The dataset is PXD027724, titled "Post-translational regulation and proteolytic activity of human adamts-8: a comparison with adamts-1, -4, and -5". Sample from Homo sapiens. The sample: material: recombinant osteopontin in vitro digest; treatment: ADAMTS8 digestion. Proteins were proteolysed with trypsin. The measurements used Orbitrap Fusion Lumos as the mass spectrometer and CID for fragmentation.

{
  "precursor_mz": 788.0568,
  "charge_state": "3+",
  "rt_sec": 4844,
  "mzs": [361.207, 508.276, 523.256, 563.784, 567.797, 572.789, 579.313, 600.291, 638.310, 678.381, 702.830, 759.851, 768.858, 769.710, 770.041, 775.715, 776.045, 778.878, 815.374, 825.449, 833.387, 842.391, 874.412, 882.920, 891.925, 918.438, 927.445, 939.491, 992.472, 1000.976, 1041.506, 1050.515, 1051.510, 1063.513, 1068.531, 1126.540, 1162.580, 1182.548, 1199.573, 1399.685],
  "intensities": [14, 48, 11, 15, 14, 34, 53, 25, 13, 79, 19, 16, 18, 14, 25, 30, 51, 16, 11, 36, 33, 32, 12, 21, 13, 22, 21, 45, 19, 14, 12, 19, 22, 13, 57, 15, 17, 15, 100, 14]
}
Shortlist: no confident match
Observed mass: 2361.149 Da